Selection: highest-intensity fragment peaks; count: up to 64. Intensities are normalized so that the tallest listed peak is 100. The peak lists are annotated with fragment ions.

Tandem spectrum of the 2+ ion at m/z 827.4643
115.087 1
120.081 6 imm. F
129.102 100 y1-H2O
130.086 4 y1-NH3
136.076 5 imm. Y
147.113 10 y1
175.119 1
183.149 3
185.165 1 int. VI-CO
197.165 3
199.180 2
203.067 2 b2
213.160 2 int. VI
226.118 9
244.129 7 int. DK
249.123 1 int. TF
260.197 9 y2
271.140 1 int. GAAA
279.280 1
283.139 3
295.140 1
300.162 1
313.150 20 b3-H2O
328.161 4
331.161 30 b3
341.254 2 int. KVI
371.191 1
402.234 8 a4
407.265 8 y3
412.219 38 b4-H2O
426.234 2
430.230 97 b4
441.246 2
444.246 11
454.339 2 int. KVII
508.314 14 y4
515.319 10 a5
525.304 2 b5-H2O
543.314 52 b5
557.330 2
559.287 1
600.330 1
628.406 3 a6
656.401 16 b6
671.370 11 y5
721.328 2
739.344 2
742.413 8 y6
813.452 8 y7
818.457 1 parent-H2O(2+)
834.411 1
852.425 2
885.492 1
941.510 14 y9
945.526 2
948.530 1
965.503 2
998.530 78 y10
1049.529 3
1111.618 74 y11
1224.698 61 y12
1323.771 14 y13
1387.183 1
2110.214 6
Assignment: SDKVIIGGAAAYTFLK (confidence 0.99)
Formula: C77H124N18O22 | Protein: Phosphoglycerate kinase (pgk, A0A060HG26) | Position in protein: 219-234 | Organism: Nitrososphaera viennensis | Stretches of unproven order: S1-D2, G8-A9

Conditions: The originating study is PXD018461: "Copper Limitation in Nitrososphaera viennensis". Origin (species): Nitrososphaera viennensis EN76. Experimental condition: strain: EN76; material: cells; treatment: copper limitation (TETA chelator); time: 13 days; extract: TRIzol protein extract. The digesting enzyme was trypsin. The experiment used Q Exactive Plus as its mass spectrometer. Peaks come from MaxQuant's processed lists, in which most multiply charged fragments are given as 1+.